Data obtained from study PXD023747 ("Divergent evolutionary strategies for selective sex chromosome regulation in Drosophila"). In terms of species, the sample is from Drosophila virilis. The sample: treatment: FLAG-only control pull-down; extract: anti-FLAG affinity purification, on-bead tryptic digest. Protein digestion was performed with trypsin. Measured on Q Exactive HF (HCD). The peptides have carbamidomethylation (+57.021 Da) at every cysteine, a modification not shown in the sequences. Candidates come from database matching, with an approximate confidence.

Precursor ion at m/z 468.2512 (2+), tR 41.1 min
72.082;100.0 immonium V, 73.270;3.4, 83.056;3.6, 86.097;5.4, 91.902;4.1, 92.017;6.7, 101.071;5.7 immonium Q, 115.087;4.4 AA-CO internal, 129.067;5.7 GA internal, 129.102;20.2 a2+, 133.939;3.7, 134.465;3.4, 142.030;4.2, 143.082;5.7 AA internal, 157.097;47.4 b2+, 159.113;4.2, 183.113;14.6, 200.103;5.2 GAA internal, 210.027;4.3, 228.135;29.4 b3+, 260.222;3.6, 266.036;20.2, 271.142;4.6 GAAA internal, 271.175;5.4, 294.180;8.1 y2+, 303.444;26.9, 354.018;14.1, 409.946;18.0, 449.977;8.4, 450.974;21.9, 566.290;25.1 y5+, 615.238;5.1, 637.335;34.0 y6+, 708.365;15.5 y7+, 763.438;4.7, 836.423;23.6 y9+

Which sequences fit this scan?
VGAAAGSQFK
ID confidence: 0.99

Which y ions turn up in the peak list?
y2, y5, y6, y7 and y9.